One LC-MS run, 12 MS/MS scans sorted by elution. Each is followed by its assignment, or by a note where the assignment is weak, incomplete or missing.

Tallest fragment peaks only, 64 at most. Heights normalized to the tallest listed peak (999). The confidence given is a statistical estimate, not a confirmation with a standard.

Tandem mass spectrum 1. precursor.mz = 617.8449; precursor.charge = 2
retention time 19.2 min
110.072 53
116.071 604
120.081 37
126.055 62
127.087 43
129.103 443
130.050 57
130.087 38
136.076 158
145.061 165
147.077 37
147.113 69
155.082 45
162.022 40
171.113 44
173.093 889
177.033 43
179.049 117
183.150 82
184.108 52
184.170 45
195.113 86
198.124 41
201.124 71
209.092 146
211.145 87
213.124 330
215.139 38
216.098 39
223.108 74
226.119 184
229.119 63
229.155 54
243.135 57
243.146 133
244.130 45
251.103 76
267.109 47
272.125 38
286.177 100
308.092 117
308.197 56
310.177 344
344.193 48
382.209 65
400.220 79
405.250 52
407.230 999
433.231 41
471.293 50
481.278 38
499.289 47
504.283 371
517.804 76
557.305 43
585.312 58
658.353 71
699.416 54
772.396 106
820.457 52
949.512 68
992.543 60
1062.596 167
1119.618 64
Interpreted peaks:
- 116.071: y1
- 136.076: Imm-Y
- 155.082: y2-H2O
- 173.093: y2
- 226.119: b2-NH3
- 243.146: b2
- 286.177: y3
- 344.193: b3
- 699.416: b7
- 949.512: b9
- 992.543: y10
- 1062.596: b10
- 1119.618: b11
Call: NKTGKAVSYLGP (good, 95%)
From protein: Copper transport protein ATOX1 (Atox1, O08997)
Organism: Mus musculus
Measured neutral mass: 1233.675 Da
Residues whose order the peaks leave open: N1-K2, G4-V7, S8-Y9

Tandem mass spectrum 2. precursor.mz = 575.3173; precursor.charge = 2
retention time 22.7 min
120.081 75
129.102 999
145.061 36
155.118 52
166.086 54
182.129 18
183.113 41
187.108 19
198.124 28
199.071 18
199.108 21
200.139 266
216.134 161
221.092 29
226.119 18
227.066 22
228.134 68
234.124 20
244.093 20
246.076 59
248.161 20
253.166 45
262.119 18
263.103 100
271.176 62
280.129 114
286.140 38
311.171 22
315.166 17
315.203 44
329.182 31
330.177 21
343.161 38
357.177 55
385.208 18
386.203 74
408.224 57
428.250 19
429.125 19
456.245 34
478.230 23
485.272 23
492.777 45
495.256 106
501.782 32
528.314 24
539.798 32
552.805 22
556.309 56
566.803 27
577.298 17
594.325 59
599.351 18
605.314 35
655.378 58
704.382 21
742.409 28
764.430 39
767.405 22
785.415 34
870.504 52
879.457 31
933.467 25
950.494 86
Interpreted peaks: none
Call: unidentified
Measured neutral mass: 1148.620 Da
A peptide near this m/z would explain some peaks: AKADGIVSKNF (2+), giving y1 166.086, b2 200.139, b3 271.176, y2 280.129, b4 386.203, y3 408.224, y4 495.256, b6 556.309, y5 594.325, b7 655.378, b8 742.409, y7 764.430, b9 870.504, y8 879.457, y9 950.494

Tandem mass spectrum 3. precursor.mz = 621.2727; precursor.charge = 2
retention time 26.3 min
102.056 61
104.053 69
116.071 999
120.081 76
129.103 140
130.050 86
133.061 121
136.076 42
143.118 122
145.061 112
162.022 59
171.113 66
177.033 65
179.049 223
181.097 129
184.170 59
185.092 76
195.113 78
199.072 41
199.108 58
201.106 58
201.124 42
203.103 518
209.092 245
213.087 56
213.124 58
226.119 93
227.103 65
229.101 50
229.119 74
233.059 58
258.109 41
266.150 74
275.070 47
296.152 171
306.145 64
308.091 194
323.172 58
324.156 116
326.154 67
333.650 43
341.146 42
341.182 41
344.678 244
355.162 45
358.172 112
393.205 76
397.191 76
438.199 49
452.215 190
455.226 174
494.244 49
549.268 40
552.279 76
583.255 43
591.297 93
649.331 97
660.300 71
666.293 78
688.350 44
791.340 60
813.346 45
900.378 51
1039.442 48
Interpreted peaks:
- 102.056: a1
- 104.053: Imm-M
- 116.071: y1
- 185.092: y2-H2O
- 199.108: a2
- 203.103: y2
- 209.092: b2-H2O
- 227.103: b2
- 306.145: b3-H2O
- 324.156: b3
- 355.162: internal PEQ
- 452.215: internal PPEQ
- 549.268: internal PPPEQ
- 583.255: internal PPEQM
- 660.300: b6-H2O
- 791.340: b7-H2O
- 900.378: y8-H2O
- 1039.442: b9
Call: EPPPEQMTESP (good, 90%)
From protein: Tumor protein D52 (Tpd52, Q62393)
Organism: Mus musculus
Measured neutral mass: 1240.531 Da
Residues whose order the peaks leave open: E1-P2, P4-E9

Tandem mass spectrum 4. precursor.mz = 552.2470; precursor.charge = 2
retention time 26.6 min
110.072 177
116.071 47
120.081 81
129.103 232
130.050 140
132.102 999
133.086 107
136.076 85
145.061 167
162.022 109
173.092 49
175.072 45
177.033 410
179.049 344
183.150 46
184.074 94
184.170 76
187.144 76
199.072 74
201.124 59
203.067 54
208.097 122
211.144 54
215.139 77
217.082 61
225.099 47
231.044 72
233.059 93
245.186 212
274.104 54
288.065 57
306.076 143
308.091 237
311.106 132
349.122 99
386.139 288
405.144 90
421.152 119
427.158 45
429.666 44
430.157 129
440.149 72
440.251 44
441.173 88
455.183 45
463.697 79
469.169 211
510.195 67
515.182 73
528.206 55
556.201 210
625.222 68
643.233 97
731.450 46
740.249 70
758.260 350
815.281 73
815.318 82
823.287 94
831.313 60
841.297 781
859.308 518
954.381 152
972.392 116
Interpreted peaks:
- 110.072: Imm-H
- 132.102: y1
- 175.072: a2
- 187.144: internal TL-CO
- 199.072: internal SE-H2O
- 203.067: b2
- 215.139: internal TL
- 217.082: internal SE
- 225.099: internal HS
- 245.186: y2
- 421.152: b8-H2O(2+)
- 427.158: internal HSSD
- 430.157: b8(2+)
- 441.173: a4
- 469.169: b4
- 528.206: a5
- 556.201: b5
- 625.222: b6-H2O
- 643.233: b6
- 740.249: b7-H2O
- 758.260: b7
- 831.313: a8
- 841.297: b8-H2O
- 859.308: b8
- 954.381: b9-H2O
- 972.392: b9
Call: DSEHSSDTLL (firm, 98%)
From protein: Copper transport protein ATOX1 (Atox1, O08997)
Organism: Mus musculus
Measured neutral mass: 1102.479 Da
Residues whose order the peaks leave open: D1-S2, E3-H4

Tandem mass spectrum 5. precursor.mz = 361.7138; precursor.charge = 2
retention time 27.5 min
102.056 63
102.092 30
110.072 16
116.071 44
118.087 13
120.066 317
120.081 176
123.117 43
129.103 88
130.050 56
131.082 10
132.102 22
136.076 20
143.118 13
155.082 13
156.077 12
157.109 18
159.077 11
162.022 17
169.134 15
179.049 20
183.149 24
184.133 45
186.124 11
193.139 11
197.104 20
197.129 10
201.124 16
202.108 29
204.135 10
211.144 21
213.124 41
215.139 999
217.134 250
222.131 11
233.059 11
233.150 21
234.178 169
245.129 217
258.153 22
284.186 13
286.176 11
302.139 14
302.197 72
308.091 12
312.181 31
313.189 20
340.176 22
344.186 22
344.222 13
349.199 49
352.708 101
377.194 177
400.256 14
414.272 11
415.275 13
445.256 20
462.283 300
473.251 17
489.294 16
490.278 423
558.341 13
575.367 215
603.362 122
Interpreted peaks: none
Call: none found
Measured neutral mass: 721.413 Da

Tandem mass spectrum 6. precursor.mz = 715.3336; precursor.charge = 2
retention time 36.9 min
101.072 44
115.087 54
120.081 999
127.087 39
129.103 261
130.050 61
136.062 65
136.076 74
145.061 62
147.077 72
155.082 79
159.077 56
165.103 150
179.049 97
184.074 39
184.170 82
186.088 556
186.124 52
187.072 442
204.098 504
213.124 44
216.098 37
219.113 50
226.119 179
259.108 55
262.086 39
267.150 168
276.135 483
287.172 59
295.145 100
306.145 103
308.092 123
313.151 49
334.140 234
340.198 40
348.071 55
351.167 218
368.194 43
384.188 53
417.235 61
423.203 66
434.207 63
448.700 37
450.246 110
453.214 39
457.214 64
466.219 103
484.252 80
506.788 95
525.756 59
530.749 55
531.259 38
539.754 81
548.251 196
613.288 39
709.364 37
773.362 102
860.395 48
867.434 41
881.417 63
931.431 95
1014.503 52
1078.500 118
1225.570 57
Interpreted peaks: none
Call: unknown
Measured neutral mass: 1428.653 Da

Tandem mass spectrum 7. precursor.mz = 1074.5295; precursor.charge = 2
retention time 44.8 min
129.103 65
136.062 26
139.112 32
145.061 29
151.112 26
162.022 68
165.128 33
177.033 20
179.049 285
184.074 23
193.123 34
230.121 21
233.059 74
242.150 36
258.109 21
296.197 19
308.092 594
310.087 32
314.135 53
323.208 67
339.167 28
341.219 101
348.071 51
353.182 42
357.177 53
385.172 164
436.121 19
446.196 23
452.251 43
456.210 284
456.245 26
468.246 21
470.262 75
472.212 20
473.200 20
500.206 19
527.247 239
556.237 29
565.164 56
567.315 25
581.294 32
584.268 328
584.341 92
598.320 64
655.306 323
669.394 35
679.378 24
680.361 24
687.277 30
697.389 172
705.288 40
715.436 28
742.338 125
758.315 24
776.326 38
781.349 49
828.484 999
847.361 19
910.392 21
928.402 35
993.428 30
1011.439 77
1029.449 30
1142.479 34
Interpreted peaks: none
Call: no reliable match
Measured neutral mass: 2147.044 Da

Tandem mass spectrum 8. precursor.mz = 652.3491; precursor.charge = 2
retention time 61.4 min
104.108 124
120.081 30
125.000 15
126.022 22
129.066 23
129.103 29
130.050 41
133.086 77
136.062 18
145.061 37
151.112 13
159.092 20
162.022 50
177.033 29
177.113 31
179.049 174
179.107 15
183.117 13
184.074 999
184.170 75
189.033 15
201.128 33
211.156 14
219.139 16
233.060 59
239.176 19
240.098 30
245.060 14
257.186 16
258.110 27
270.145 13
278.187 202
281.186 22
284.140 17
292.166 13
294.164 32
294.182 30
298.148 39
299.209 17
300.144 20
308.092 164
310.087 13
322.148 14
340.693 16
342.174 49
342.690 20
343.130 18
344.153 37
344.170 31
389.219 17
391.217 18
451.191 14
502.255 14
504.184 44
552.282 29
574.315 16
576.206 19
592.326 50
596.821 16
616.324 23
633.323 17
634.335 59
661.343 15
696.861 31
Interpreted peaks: none
Call: no peptide assigned
Measured neutral mass: 1302.684 Da

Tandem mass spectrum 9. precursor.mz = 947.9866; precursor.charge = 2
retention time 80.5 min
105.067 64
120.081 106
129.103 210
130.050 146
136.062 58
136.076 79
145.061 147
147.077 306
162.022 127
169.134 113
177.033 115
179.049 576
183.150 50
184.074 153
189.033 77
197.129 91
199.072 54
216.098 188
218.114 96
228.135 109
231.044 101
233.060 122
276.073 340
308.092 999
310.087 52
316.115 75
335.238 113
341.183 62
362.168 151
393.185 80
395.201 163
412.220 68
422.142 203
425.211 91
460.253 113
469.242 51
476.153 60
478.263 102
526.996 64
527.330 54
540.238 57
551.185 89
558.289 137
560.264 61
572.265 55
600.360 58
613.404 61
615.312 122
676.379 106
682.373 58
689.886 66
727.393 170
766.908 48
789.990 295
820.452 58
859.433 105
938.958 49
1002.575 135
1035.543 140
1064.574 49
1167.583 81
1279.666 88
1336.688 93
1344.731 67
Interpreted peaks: none
Call: none found
Measured neutral mass: 1893.959 Da

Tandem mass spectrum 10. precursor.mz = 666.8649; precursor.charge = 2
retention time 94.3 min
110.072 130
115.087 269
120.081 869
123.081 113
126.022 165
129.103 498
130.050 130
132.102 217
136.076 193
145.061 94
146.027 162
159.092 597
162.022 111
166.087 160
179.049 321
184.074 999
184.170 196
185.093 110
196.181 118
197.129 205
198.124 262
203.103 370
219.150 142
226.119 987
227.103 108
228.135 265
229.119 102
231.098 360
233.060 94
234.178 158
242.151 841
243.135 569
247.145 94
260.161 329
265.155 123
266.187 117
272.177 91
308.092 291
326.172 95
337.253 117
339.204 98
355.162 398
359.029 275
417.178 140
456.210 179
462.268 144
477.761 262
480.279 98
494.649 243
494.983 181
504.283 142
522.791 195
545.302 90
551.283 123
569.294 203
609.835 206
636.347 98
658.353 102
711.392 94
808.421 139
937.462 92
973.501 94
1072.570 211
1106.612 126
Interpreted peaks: none
Call: no reliable match
Measured neutral mass: 1331.715 Da

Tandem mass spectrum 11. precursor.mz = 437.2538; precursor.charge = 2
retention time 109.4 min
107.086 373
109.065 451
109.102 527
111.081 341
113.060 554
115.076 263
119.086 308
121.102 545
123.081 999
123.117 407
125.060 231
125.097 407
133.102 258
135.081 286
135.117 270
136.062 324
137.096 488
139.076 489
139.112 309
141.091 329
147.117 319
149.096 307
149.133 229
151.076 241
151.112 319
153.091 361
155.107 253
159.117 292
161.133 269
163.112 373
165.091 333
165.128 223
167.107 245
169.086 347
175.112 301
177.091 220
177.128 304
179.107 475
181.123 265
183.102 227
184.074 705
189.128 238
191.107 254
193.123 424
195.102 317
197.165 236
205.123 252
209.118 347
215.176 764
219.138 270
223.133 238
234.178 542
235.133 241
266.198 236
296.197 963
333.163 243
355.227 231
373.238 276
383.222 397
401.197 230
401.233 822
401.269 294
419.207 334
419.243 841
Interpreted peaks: none
Call: no reliable match
Measured neutral mass: 872.493 Da

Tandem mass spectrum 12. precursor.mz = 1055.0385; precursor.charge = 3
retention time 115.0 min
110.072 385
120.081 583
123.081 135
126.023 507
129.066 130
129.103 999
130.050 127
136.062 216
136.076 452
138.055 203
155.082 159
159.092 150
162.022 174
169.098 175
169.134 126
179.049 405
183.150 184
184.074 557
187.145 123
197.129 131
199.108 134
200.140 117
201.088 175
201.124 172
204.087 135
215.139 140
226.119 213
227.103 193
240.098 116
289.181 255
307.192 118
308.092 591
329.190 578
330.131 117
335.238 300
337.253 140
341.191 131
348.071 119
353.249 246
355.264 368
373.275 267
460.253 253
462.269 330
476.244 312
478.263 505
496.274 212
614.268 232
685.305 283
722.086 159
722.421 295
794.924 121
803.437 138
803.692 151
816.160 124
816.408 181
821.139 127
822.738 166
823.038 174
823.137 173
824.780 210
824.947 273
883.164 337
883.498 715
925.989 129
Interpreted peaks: none
Call: none found
Measured neutral mass: 3162.094 Da

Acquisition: The sample was obtained from Mus musculus. Peptidome map of seven metabolically active mouse tissues (liver, muscle, ileum, brain, pancreas, epididymal and subcutaneous fat) from four diabetes-research mouse groups: leptin receptor-deficient db/db versus db/+ on C57BL/KS, and C57BL/6J on low-fat versus high-fat diet, with 12 animals per group. The data were used to train a machine learning model that ranks candidate bioactive peptides, some of which were then tested for function. The workflow contained no protease digestion step. Dissociation method: HCD.